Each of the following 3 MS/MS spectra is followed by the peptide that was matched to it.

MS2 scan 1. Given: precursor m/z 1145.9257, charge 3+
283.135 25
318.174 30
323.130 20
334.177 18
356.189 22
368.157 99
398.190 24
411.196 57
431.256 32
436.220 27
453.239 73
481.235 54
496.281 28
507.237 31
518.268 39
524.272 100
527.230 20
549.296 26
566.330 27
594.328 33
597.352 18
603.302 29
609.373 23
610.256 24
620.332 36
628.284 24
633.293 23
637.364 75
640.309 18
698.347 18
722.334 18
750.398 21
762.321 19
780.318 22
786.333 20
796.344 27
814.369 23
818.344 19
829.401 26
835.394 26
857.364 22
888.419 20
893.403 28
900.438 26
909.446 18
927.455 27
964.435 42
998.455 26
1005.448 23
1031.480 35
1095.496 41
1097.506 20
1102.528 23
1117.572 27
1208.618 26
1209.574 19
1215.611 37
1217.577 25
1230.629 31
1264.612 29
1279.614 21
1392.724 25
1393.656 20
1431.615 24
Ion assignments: {"y4": 518.268, "y5 +D": 633.293, "y6 +M(+15.99)": 780.318, "y7 +I": 893.403, "y8 +A": 964.435, "y9 +M": 1095.496, "y10 +L": 1208.618, "y11 +A": 1279.614, "y11 2+": 640.309, "y12 +L": 1392.724, "b3 +YGF": 368.157, "b4 +I": 481.235, "b5 +L": 594.328, "b10": 1117.572, "y6-H2O": 762.321, "y8-CH4SO": 900.438, "y9-CH4SO": 1031.480, "y11-CH4SO": 1215.611, "a4": 453.239, "a5": 566.330, "PAN internal": 283.135, "GFI internal": 318.174, "NQI internal": 356.189, "PANQ internal": 411.196, "GFIL internal": 431.256, "PANQI internal": 524.272, "PTAQET internal": 628.284, "PANQII internal": 637.364}
First choice: YGFILPANQIIPTAQETWLALMAIM(+15.99)DHAYK (good)
Formula: C160H243N37O43S2; Precursor error: +4.2 ppm; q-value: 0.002; Protein match: Carboxypeptidase A1 (CPA1, A0A671V097); Protein positions: 400-429; Order taken from the database: Y1-F3, P6-I10, I11-W18, H27-K30

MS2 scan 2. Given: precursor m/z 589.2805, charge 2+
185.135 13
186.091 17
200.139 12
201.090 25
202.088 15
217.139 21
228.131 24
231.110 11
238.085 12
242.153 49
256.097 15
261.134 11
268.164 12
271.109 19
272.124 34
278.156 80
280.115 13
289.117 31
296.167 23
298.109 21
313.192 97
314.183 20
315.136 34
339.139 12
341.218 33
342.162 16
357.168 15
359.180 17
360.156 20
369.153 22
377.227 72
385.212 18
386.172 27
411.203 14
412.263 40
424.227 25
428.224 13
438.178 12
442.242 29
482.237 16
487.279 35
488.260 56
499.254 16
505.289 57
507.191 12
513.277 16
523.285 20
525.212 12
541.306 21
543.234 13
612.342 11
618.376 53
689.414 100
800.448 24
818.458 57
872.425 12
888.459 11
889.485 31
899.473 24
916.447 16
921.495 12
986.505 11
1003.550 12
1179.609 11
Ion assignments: {"y2 +MK": 278.156, "y3 +V": 377.227, "y4 +Q": 505.289, "y5 +I": 618.376, "y6 +A": 689.414, "y7 +E": 818.458, "y8 +A": 889.485, "y9 +N": 1003.550, "b3 +SSN": 289.117, "b4 +A": 360.156, "y2-NH3": 261.134, "y4-H2O": 487.279, "y4-NH3": 488.260, "y7-H2O": 800.448, "y9-NH3": 986.505, "b3-H2O": 271.109, "AEA internal": 272.124, "AIQ internal": 313.192, "NAE internal": 315.136, "IQV internal": 341.218, "QVM internal": 359.180, "AEAI internal": 385.212, "NAEA internal": 386.172, "AIQV internal": 412.263, "EAIQ internal": 442.242}
First choice: SSNAEAIQVMK (firm)
Formula: C48H84N14O18S; Precursor error: -29.2 ppm; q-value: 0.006; Order taken from the database: M10-K11

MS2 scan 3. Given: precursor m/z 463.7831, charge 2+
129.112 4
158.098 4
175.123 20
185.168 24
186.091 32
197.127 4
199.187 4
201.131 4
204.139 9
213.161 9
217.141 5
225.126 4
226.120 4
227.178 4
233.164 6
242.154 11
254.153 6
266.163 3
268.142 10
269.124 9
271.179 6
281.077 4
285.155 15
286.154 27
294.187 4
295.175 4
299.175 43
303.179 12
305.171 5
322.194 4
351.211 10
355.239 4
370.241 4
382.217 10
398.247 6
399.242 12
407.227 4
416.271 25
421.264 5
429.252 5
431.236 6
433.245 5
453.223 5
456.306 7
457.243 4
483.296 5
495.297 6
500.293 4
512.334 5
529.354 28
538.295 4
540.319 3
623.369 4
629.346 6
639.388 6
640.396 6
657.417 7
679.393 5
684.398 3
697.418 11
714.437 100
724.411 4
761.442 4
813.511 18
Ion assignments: {"y1 +R": 175.123, "y2 +Q": 303.179, "y3 +I": 416.271, "y4 +I": 529.354, "y5 +Q": 657.417, "y6 +G": 714.437, "y7 +V": 813.511, "b2 +LV": 213.161, "b4 +GQ": 398.247, "y1-NH3": 158.098, "y2-NH3": 286.154, "y3-NH3": 399.242, "y4-NH3": 512.334, "y5-NH3": 640.396, "y6-NH3": 697.418, "a2": 185.168, "GQ internal": 186.091, "II-CO internal": 199.187, "II internal": 227.178, "QI internal": 242.154, "GQI internal": 299.175, "QII internal": 355.239, "QIIQ internal": 483.296}
First choice: LVGQIIQR (firm)
Formula: C41H75N13O11; Precursor error: -20.8 ppm; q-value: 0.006; Protein match: Nucleoside diphosphate kinase (NME4, A0A671W9T0); Protein positions: 60-67; Order taken from the database: none

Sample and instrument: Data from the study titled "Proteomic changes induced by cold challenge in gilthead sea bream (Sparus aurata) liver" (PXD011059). The sample is from Sparus aurata. Enzyme used for proteolysis: trypsin. Measured on Q-Tof Ultima.